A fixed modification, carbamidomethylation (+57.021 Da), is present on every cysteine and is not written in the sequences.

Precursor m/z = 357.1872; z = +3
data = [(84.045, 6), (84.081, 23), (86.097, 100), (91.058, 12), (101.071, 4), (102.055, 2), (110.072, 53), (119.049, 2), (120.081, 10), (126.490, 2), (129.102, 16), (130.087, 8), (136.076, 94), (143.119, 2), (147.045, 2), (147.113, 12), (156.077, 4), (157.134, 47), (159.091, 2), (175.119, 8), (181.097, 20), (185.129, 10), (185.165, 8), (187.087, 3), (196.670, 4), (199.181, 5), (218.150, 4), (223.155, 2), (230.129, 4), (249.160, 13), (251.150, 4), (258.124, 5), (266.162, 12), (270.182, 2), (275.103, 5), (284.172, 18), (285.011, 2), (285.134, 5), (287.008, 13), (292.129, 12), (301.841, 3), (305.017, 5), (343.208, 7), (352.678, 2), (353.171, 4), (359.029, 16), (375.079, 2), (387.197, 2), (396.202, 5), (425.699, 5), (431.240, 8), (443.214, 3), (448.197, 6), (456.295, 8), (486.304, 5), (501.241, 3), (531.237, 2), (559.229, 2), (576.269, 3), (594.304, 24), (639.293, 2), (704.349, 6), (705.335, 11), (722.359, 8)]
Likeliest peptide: ALYQYFHK
Certainty: high
Mods: none; Intensity explained: 71%; Cleavages seen: 6 of 7; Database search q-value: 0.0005; Precursor neutral mass: 1068.540 Da
Identified fragments: y1 (147.113); y2 (284.172); y3 (431.240); y4 (594.304); y5 (722.359); y6²⁺ (443.214); b2 (185.129); y1-H2O (129.102); y1-NH3 (130.087); y2-H2O (266.162); y5-NH3 (705.335); y5-NH3²⁺ (353.171); a2 (157.134); int FH (285.134); int YQ (292.129); int YFH (448.197); imm. Q-NH3 (84.045); imm. K-NH3 (84.081); imm. L/I (86.097); imm. Q (101.071); imm. H (110.072); imm. F (120.081); imm. Y (136.076)

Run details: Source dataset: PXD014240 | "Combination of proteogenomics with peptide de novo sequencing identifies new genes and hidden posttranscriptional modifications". The sample under study is from Sordaria macrospora. Digestion: trypsin.